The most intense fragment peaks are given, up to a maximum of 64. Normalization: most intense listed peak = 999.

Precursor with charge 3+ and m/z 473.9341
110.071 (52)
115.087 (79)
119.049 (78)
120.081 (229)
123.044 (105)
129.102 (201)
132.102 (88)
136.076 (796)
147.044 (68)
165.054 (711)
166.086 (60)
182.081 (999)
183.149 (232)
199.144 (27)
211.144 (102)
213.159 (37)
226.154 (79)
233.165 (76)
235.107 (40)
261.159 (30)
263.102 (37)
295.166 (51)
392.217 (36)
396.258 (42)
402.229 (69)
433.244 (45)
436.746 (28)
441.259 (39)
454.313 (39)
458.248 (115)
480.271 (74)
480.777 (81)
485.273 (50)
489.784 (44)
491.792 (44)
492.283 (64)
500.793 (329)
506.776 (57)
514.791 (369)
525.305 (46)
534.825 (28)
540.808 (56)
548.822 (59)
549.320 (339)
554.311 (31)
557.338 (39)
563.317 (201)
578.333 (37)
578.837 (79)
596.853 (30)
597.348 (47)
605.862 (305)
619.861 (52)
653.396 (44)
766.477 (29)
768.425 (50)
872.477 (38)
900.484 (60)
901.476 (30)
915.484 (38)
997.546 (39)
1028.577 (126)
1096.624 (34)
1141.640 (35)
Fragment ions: y1 = 182.081; y2 = 295.166; y3 = 392.217; b2 = 226.154; b4 = 396.258; b5 = 525.305; b6 = 653.396; b7 = 768.425; b8 = 915.484; b8++ = 458.248; b9 = 1028.577; b9++ = 514.791; b10++ = 563.317; b11++ = 619.861; b10-H2O++ = 554.311; internal-LP-CO = 183.149; internal-LP = 211.144; internal-FL-CO = 233.165; internal-DF-CO = 235.107; internal-FL = 261.159; internal-DF = 263.102; immonium F = 120.081; immonium Y = 136.076
Proposed sequence: KPGLEKDFLPLY
Estimated confidence: secure, 99%
Elemental formula: C69H106N14O18 | Theoretical neutral mass: 1418.7810 Da | Precursor mass error: -0.3 ppm | Explained intensity: 50% | Bonds covered: 9 of 11 | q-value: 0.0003 | Source protein: 2',3'-cyclic-nucleotide 3'-phosphodiesterase (CNP, P09543) | Residues the ladder does not order: K1-P2, G3-L4

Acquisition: Source organism: Homo sapiens. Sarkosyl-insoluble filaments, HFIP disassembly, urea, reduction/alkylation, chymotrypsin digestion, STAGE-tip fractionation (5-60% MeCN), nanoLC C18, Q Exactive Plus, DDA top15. The peptides result from digestion with chymotrypsin. Fragmentation by HCD; spectra measured on Q Exactive Plus.